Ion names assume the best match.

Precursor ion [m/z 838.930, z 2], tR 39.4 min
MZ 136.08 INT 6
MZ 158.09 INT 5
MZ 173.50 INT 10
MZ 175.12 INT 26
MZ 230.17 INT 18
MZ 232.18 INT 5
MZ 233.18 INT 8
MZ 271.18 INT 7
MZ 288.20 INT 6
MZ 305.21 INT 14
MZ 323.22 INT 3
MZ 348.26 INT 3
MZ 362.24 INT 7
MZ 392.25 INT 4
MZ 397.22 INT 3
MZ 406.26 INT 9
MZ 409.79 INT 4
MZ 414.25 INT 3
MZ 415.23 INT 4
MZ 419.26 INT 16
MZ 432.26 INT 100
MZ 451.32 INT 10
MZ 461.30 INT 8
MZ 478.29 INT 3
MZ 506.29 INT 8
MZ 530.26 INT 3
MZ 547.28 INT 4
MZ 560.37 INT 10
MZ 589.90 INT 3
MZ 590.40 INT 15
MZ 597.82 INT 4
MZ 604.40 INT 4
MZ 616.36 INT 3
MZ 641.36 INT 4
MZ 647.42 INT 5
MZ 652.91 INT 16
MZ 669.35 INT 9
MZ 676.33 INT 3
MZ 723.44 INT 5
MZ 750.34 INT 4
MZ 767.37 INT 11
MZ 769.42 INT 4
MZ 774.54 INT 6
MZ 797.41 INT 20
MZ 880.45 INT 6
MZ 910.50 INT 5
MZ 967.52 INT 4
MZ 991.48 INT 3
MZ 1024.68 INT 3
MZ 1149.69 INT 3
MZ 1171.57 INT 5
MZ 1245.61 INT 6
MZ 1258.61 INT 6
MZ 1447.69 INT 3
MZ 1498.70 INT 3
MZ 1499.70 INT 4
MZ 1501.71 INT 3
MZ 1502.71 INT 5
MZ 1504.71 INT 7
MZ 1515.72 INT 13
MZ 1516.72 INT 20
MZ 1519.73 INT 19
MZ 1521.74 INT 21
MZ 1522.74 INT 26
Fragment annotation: 175.12 y1; 288.20 y2; 432.26 y4; 547.28 y5; 767.37 y7; 880.45 y8; 1171.57 y10; 1258.61 y11; 419.26 b1; 506.29 b2; 669.35 b3; 797.41 b4; 910.50 b5; 967.52 b6; 1245.61 b8; 158.09 y1-NH3; 271.18 y2-NH3; 414.25 y4-H2O; 415.23 y4-NH3; 530.26 y5-NH3; 750.34 y7-NH3; 991.48 y9-NH3; 478.29 a2; 641.36 a3; 769.42 a4; 136.08 imm. Y; 305.21 tag ion
Possible sequences: {"(+304.21)-NSYQIGYDGSLR": "99%"}
Chemical formula: C67[13C]7H114N18[15N]2O24
Bond coverage: 10 of 11
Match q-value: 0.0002
Protein's organism: Rattus norvegicus
Precursor neutral mass: 1675.845 Da
Order taken from the database: G9-S10

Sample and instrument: In terms of species, the sample is from Rattus norvegicus. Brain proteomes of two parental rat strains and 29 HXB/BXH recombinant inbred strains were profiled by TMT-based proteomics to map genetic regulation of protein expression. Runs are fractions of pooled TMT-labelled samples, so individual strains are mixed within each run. The sample: material: whole brain. Protein cleavage by trypsin. Acquisition: HCD on Orbitrap Fusion.